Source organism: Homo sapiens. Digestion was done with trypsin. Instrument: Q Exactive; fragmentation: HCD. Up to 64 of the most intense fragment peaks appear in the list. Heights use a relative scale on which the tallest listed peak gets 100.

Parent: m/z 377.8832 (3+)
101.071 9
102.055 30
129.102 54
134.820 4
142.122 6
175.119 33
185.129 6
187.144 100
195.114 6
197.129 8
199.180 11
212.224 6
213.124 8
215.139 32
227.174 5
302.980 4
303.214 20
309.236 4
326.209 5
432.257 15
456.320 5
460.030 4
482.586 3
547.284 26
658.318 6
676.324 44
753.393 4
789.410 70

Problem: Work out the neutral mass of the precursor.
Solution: A neutral mass of 1130.628 Da follows from (m/z − 1.00728) × 3.

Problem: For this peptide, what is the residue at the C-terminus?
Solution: Arginine, R.

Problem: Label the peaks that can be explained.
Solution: 187.144 = int(TI-CO), 789.410 = y6+, 676.324 = y5+, 175.119 = y1+, 215.139 = int(TI), 102.055 = imm E, 547.284 = y4+, 303.214 = y2+, 432.257 = y3+, 199.180 = int(IL-CO), 197.129 = int(TI-H2O), 213.124 = b2-NH3+, 658.318 = y5-H2O+, 456.320 = b4+, 227.174 = int(IL), 326.209 = b3-NH3+

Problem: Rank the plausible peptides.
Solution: KTILEDEKR
Chance of being right: 0.99